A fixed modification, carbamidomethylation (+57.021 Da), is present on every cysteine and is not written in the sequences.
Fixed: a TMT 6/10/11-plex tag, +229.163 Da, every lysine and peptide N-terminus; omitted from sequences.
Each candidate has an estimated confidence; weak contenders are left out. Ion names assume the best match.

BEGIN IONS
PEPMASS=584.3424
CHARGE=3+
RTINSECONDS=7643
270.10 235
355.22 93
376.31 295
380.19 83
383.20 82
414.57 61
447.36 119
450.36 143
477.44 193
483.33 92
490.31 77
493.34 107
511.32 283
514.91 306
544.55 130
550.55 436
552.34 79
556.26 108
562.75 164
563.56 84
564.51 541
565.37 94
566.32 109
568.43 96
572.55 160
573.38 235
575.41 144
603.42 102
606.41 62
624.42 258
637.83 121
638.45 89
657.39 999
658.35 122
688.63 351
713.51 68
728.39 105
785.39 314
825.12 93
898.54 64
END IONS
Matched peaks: 564.51: b9²⁺ | 688.63: b11²⁺ | 514.91: b8²⁺ | 376.31: y1 | 624.42: y3 | 477.44: y2 | 572.55: b4 | 450.36: b7²⁺ | 637.83: b10²⁺ | 483.33: b3-H2O | 606.41: y3-H2O
Candidates:
* LASAQQAEVFTK: very likely
PTMs: only the fixed ones; Elemental formula: C73[13C]8H133N17[15N]2O23; Explained intensity: 35%; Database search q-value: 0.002; Neutral mass: 1750.005 Da; Order not shown by the fragments: L1-A4, Q5-A7

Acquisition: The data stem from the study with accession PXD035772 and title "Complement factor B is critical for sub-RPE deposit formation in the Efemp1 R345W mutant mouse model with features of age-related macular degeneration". The sample is from Mus musculus. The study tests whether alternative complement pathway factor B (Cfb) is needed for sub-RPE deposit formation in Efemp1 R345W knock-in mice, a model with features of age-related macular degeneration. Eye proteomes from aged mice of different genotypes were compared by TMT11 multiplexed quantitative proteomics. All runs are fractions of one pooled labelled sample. Proteolysis was carried out with trypsin. These are CID spectra acquired on Orbitrap Fusion Lumos. MS2 resolution: low (0.5 m/z tolerance).